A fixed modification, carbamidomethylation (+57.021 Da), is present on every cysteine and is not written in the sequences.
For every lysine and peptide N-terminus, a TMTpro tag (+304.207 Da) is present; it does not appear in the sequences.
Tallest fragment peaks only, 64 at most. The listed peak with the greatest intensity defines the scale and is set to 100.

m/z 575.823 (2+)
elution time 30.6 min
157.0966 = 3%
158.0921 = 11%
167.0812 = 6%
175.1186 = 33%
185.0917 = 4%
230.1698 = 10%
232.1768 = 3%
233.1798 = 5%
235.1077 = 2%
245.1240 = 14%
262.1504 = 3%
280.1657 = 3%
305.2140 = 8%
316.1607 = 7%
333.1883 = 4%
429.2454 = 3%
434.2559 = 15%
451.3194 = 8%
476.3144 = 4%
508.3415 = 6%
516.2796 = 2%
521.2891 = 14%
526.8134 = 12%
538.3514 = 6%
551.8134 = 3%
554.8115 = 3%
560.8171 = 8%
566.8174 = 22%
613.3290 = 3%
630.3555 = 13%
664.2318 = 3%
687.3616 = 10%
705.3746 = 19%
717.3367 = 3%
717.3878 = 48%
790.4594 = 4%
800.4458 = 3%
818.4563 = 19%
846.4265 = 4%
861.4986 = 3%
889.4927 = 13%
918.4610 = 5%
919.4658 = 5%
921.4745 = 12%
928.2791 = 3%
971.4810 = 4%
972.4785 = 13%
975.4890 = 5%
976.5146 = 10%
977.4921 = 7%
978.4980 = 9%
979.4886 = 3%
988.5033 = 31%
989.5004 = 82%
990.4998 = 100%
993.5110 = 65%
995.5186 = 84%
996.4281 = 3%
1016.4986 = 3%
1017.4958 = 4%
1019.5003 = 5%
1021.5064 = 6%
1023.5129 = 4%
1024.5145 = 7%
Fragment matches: y1 at 175.1186, y2 at 262.1504, y3 at 333.1883, y6 at 630.3555, y7 at 717.3878, b1 at 434.2559, b2 at 521.2891, b4 at 705.3746, b5 at 818.4563, b6 at 889.4927, y1-NH3 at 158.0921, y2-NH3 at 245.1240, y3-NH3 at 316.1607, y4-NH3 at 429.2454, y5-NH3 at 516.2796, y6-NH3 at 613.3290, b4-H2O at 687.3616, b5-H2O at 800.4458, a5 at 790.4594, a6 at 861.4986, precursor-H2O++ at 566.8174, cleaved tag at 305.2140
Rank 1: ESPSLASR
Est. probability: 0.99
Competing matches: none
PTMs: only the fixed ones
Molecular formula: C42[13C]7H84N12[15N]2O17
Calculated mass: 1149.6314 Da
Backbone bonds with an ion: 6 of 7
Taxon: Homo sapiens
Residues the ladder does not order: P3-S4

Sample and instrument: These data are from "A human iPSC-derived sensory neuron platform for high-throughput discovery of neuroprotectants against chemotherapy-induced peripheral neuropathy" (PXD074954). Sampled organism(s): Homo sapiens. Protein cleavage by trypsin. For these measurements the instrument was Orbitrap Ascend and fragmentation was done by HCD.